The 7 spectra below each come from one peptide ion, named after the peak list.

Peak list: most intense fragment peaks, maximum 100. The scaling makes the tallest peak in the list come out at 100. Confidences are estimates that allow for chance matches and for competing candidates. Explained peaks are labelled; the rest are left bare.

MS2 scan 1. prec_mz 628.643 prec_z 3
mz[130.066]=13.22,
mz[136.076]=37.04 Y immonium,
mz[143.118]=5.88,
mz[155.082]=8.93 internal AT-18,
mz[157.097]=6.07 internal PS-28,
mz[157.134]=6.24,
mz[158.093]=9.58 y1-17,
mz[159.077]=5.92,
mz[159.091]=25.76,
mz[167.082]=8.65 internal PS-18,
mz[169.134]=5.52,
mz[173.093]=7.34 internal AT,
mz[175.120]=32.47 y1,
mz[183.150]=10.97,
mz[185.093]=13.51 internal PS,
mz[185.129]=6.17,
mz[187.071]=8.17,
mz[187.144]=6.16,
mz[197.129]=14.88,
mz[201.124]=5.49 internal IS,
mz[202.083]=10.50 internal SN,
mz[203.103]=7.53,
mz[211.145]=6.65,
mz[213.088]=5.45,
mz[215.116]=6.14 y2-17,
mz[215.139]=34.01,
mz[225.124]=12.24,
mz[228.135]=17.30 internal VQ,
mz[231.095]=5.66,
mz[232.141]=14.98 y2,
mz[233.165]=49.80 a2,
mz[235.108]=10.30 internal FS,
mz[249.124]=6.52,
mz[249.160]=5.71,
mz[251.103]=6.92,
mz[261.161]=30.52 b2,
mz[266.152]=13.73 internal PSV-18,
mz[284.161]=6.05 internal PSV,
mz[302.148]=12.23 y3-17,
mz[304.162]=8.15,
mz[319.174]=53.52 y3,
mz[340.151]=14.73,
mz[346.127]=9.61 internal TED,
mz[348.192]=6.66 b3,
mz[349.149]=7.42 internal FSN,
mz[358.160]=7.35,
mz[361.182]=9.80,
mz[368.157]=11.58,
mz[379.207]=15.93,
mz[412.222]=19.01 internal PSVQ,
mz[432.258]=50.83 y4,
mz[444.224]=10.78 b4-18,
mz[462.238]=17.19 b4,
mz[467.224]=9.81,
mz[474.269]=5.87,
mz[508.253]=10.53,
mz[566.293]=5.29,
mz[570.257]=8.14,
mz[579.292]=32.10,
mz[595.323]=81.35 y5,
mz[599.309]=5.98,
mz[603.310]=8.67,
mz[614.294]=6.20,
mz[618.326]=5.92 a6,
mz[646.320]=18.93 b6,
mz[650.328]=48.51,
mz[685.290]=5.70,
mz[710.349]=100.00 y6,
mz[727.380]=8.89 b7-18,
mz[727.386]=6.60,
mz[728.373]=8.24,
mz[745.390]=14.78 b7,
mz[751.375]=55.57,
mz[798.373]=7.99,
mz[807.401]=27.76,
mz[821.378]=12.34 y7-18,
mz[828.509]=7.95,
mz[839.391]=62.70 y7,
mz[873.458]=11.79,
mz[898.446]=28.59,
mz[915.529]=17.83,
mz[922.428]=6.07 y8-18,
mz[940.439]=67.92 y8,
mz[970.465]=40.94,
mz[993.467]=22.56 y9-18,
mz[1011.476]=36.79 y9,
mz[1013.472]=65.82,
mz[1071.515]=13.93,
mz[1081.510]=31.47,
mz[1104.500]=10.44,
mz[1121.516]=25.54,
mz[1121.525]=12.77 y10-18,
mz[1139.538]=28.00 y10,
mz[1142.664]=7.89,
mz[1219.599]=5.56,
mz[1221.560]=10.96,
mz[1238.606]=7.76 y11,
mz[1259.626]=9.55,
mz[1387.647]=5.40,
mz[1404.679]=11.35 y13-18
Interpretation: IFSNPSVQATEDYISGR
Match probability: 99%
Not ruled out: nothing close
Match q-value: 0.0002

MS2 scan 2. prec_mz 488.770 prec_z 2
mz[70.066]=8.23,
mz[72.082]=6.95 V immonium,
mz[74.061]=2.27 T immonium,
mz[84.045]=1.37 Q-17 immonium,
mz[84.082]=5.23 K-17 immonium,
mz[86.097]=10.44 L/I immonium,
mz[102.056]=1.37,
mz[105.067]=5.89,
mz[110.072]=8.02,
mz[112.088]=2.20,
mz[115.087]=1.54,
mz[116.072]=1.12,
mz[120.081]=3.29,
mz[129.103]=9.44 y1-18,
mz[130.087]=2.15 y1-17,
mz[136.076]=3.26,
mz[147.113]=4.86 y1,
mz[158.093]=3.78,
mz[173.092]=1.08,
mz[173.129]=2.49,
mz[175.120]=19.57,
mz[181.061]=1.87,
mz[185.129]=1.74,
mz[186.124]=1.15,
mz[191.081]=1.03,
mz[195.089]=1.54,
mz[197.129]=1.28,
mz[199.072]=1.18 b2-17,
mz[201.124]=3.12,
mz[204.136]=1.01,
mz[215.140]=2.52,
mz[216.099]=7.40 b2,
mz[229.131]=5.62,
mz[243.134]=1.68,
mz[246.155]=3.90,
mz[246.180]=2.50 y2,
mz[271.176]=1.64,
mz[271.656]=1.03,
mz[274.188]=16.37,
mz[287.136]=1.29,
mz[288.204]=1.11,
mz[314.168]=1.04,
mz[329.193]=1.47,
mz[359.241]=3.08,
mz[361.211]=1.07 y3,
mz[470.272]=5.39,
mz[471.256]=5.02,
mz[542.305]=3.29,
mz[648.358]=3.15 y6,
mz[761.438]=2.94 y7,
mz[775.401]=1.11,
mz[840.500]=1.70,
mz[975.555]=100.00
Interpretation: SQISTVDVK
Match probability: 90%
Not ruled out: nothing close
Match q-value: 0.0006

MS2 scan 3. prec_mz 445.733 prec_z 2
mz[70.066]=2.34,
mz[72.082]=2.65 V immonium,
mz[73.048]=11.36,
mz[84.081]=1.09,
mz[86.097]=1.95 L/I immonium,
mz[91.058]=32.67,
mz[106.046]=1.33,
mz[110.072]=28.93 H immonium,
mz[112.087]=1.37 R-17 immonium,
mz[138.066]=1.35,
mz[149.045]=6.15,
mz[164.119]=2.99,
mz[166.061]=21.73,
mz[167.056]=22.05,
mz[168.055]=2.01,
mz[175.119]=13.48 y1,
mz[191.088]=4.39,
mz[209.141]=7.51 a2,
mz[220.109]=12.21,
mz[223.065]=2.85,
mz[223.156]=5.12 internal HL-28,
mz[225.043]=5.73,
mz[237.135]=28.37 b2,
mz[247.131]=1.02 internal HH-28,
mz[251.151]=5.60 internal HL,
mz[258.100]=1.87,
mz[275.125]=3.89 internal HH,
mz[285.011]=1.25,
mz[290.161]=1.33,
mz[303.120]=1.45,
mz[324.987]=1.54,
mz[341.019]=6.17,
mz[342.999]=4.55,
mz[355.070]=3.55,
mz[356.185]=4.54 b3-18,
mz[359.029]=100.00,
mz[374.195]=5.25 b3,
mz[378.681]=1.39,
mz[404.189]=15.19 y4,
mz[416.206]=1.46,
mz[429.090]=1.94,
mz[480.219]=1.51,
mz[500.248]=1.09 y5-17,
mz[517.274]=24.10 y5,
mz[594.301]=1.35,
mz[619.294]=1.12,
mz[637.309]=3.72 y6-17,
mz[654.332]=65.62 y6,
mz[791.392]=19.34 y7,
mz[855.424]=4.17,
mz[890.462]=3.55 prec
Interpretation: VHHLGGDR
Match probability: 99%
Not ruled out: nothing close
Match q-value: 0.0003

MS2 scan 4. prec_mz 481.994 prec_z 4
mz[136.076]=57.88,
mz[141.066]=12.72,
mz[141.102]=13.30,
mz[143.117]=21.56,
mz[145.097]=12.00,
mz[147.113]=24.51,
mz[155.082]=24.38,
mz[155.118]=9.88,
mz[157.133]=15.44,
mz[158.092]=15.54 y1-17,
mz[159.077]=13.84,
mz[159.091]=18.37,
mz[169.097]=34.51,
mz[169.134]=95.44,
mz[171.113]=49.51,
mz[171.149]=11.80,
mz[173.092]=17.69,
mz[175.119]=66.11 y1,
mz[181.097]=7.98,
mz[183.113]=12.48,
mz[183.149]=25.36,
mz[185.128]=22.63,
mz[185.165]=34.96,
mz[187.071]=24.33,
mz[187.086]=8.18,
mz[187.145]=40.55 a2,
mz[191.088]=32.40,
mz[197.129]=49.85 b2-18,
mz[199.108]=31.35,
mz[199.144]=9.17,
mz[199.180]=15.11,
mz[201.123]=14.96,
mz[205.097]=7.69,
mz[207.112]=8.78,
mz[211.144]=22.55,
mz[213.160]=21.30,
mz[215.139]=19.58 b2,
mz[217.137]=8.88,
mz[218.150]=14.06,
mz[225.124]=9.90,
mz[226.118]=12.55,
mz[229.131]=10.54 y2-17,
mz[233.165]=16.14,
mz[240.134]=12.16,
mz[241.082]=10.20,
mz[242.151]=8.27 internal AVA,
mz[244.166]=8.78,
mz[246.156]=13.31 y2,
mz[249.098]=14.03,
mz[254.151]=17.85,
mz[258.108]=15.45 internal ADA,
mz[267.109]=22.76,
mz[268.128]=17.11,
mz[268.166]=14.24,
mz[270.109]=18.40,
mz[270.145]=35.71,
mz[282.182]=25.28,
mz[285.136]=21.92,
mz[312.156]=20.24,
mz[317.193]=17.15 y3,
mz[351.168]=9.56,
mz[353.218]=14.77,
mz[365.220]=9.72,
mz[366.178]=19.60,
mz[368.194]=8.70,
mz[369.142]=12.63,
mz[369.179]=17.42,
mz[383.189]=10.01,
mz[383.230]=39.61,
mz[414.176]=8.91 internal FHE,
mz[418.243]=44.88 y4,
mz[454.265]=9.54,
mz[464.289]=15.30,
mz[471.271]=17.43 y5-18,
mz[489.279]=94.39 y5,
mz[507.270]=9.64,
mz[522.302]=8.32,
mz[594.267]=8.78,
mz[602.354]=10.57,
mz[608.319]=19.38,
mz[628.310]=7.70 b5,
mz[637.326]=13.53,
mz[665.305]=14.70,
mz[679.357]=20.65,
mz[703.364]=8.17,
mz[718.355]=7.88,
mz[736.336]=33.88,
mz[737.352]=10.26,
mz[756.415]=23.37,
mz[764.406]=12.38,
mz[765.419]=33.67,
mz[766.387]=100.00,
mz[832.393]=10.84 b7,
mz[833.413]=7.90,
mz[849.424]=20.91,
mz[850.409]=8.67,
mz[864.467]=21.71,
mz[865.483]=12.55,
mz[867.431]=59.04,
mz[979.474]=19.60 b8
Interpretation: TLFHEFGFTADAVATAAR
Match probability: 99%
Not ruled out: nothing close
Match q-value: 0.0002

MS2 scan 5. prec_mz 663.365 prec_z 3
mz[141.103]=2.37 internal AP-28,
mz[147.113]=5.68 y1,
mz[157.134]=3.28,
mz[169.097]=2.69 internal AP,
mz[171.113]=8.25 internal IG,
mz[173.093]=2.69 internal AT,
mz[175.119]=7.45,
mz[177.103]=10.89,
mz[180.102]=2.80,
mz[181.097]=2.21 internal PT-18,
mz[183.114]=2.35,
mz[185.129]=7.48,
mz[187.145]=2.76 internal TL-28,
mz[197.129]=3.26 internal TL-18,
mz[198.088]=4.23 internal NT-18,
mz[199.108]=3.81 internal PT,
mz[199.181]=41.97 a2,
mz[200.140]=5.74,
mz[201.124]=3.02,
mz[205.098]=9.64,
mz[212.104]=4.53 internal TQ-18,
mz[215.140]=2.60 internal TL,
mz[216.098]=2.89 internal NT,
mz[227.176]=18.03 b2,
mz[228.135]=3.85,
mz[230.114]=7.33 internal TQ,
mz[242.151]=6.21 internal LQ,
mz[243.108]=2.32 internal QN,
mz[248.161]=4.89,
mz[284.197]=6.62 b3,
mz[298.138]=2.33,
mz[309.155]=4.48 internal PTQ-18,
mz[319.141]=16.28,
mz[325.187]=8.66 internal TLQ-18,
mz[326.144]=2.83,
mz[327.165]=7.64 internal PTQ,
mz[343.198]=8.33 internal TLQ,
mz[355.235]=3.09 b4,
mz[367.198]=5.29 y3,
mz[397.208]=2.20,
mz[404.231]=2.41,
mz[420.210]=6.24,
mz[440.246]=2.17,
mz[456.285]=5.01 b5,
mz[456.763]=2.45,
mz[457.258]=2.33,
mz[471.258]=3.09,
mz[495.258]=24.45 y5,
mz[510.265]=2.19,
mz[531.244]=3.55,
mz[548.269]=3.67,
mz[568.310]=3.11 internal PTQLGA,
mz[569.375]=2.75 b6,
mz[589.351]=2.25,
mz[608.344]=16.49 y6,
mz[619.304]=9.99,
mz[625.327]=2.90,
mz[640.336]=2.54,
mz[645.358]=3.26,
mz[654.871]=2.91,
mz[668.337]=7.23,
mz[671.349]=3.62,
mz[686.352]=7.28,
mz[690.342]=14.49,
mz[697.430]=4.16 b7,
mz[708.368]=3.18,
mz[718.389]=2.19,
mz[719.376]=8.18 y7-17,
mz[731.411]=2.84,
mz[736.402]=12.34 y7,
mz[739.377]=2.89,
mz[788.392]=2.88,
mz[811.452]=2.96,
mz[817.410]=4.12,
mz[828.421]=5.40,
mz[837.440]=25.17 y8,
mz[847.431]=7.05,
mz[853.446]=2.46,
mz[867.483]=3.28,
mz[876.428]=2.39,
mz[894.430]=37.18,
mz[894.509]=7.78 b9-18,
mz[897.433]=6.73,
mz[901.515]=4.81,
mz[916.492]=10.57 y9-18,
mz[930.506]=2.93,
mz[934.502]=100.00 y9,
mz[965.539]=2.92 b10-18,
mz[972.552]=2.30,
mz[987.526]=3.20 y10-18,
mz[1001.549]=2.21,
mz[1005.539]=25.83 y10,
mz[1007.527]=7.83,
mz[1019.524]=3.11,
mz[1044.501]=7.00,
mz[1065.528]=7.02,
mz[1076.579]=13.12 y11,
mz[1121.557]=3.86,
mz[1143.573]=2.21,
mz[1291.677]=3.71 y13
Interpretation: IIGATLQNTAAPTQLGAGYK
Match probability: 99%
Not ruled out: nothing close
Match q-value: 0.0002

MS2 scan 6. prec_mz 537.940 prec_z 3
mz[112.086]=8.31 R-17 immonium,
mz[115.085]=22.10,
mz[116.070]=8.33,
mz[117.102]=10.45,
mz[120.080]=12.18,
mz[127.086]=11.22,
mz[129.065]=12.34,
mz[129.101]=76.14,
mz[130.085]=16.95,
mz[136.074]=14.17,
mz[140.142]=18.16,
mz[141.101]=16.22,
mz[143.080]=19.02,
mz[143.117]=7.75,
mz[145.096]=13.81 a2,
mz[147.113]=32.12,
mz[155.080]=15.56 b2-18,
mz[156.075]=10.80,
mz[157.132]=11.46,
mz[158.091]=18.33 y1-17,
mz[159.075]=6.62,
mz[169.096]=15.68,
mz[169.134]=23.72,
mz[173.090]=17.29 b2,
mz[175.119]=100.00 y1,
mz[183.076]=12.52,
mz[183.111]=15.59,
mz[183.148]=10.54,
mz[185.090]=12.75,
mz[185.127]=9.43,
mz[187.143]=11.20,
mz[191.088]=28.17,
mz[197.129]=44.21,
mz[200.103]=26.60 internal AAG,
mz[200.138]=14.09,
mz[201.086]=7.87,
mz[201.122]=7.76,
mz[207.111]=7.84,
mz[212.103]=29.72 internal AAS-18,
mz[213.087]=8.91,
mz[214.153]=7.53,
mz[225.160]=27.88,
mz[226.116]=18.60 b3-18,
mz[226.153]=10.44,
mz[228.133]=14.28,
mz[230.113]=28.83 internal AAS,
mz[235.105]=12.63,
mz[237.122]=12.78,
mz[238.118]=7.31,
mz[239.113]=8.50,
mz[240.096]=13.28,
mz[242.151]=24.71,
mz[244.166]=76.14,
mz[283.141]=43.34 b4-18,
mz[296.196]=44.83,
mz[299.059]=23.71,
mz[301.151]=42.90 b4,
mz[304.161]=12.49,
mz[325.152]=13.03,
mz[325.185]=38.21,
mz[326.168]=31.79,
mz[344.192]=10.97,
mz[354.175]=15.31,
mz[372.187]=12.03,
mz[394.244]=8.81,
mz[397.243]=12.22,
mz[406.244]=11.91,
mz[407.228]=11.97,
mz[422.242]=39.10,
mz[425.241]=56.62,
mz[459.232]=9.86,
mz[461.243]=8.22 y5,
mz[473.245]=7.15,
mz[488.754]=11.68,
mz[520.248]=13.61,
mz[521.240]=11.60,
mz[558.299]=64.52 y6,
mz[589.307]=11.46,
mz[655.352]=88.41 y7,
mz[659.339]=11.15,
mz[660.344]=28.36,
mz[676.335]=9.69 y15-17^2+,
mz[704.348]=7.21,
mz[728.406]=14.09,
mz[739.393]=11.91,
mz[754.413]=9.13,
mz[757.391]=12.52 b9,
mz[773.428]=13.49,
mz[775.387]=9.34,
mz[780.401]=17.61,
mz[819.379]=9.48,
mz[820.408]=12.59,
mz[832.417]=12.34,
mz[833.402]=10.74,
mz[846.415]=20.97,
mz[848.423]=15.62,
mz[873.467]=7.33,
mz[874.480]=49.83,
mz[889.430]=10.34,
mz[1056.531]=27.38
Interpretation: TAAGNATVAEAPPAASGR
Match probability: 85%
Not ruled out: another sequence or form [15%]
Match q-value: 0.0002

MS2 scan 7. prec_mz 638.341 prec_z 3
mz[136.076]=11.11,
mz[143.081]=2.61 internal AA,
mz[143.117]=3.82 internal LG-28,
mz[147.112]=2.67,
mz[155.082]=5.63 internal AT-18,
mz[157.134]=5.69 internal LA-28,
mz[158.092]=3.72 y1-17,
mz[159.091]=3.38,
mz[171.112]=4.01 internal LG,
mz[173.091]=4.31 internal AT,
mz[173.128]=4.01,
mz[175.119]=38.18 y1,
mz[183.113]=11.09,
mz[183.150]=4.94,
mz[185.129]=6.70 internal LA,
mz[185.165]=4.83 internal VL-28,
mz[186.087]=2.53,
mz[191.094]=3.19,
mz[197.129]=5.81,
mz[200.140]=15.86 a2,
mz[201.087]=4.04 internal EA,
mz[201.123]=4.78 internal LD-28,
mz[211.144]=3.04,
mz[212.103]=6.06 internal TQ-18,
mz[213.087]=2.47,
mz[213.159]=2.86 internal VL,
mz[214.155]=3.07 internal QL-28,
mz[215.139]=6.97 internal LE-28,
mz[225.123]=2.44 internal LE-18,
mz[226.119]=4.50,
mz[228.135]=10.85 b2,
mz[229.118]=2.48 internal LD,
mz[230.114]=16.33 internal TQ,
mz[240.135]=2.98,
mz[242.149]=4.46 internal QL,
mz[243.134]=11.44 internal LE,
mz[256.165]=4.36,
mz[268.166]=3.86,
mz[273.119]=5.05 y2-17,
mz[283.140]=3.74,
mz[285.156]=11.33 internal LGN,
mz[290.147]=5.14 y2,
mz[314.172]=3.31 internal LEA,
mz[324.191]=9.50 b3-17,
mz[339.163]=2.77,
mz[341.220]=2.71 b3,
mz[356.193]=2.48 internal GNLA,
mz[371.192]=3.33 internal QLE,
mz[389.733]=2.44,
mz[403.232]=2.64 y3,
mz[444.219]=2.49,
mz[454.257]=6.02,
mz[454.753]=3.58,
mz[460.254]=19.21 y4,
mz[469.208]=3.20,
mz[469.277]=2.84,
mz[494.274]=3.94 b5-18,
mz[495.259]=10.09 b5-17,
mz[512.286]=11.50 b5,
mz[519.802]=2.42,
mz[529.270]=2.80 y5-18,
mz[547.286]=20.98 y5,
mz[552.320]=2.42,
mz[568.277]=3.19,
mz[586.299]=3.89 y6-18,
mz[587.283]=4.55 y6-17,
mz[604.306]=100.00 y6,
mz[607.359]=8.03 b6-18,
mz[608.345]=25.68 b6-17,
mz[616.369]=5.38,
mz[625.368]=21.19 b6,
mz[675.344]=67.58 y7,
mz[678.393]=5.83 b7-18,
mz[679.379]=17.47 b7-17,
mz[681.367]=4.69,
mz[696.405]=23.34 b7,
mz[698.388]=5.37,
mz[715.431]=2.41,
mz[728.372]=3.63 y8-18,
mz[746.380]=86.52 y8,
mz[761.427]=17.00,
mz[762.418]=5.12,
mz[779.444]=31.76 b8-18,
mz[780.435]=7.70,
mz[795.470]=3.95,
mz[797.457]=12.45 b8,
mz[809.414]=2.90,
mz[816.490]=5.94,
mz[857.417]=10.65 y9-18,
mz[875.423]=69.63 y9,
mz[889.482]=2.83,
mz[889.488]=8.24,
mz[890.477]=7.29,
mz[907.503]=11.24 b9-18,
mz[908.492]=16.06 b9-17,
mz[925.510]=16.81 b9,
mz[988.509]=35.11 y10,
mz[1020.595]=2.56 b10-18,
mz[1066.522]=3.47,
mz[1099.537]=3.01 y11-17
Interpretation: QVLGNLATQLEAAGSGLDR
Match probability: 99%
Not ruled out: nothing close
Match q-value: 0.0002

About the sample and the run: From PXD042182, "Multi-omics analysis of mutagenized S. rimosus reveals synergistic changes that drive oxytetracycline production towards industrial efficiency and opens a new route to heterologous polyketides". The sample originates from Streptomyces rimosus subsp. rimosus. The peptides result from digestion with trypsin. The experiment used Q Exactive HF as its mass spectrometer. Fragment m/z values are singly charged equivalents where a charge could be assigned, and as recorded otherwise.